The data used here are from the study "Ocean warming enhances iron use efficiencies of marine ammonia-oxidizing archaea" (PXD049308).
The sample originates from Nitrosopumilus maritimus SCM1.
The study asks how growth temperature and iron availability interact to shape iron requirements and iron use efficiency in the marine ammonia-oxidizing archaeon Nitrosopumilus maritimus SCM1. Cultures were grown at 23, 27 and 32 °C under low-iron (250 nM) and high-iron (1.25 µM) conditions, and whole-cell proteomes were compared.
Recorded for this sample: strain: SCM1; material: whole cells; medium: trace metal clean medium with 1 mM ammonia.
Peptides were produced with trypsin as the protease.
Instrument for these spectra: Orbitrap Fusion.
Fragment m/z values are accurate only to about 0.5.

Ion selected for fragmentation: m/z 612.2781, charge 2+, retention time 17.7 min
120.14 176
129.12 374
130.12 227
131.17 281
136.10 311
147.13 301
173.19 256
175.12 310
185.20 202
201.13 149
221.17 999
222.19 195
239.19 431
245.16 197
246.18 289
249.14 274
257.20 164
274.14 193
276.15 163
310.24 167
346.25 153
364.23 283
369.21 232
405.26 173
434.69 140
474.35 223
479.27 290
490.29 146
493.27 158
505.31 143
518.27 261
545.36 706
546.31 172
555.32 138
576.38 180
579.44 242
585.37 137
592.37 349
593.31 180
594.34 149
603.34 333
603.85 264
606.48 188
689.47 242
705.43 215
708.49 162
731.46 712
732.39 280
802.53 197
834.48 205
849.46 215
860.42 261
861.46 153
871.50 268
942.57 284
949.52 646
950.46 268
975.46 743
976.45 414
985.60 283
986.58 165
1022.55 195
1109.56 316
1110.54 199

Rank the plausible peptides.
TFDEWAQNGR 99%

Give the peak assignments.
{"120.14": "imm(F)", "175.12": "y(1)", "221.17": "a(2)", "249.14": "b(2)", "346.25": "y(3)", "364.23": "b(3)", "474.35": "y(4)", "493.27": "b(4)", "545.36": "y(5)", "546.31": "y(5) isotope", "603.34": "precursor-H2O²⁺", "731.46": "y(6)", "860.42": "y(7) or b(7)-H2O", "975.46": "y(8)", "976.45": "y(8) isotope"}

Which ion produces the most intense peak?
Ion a(2) is the peak at m/z 221.17: the first 2 residues (TF), charge 1+, minus CO.